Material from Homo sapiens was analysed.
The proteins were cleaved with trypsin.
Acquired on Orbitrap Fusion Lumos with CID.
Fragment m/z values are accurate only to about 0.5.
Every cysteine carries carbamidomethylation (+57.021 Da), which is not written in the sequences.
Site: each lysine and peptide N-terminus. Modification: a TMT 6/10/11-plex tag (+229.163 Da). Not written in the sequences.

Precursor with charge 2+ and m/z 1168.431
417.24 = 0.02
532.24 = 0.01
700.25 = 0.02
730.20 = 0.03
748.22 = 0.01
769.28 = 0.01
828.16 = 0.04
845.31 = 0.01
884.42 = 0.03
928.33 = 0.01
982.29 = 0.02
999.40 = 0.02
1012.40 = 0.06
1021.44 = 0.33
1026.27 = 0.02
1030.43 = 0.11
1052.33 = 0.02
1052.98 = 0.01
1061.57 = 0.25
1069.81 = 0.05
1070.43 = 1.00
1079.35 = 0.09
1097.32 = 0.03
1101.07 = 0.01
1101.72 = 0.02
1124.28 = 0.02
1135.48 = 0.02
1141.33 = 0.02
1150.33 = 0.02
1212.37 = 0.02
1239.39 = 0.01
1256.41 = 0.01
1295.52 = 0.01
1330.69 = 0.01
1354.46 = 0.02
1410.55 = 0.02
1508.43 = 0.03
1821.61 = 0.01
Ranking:
- RNSIS[Phospho]DDDT[Phospho]DS[Phospho]EDELR (medium)
- RNS[Phospho]ISDDDT[Phospho]DS[Phospho]EDELR (very low)
These differ only in where the modification sits.
Taxon: Homo sapiens
Interpreted peaks under the best match:
532.24	y4
730.20	y6-H3PO4
769.28	b5-H3PO4
828.16	y6
845.31	y7-H3PO4
884.42	b6-H3PO4
982.29	b6
999.40	b7-H3PO4
1026.27	y8-H3PO4
1079.35	b7-H2O
1097.32	b7
1141.33	y9-H3PO4
1212.37	b8
1256.41	y10-H3PO4
1295.52	b9-H3PO4
1410.55	b10-H3PO4
1508.43	b10
1821.61	b13-H3PO4